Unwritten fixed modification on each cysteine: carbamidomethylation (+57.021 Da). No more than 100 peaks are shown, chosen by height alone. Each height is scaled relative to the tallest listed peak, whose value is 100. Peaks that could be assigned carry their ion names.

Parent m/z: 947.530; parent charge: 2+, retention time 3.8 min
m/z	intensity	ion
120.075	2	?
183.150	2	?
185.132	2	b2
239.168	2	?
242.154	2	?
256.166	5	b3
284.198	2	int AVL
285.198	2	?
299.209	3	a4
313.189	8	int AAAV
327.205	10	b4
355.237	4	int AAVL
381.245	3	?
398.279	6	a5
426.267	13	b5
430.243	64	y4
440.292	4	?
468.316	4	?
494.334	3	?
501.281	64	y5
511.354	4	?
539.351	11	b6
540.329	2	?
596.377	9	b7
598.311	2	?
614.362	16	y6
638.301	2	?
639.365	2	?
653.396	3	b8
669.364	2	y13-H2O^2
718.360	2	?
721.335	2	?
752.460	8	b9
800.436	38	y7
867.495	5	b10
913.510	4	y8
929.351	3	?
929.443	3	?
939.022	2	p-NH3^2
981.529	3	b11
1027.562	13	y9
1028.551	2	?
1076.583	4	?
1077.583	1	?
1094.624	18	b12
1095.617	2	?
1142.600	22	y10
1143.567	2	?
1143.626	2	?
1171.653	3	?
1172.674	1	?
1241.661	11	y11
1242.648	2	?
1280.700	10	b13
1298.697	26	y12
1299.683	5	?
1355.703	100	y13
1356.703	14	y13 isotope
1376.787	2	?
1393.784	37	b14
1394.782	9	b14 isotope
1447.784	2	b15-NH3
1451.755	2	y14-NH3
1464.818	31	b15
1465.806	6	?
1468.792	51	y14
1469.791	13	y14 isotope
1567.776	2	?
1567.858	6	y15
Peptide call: LAAAVLGGVDNIWIAPGTR (99%)
Mods: none; Calculated monoisotopic mass: 1893.0472 Da; Bond coverage: 14 of 18; Precursor neutral mass: 1893.045 Da; Order taken from the database: L1-A2, P16-R19

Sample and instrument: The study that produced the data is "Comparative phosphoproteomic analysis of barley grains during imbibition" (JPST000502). Experimental condition: organism: Hordeum vulgare; strain: Golden Promise; material: embryo; extract: phosphopeptide enrichment (HAMMOC, titania). Peptides were generated by digestion with trypsin. Acquisition was done on TripleTOF 5600.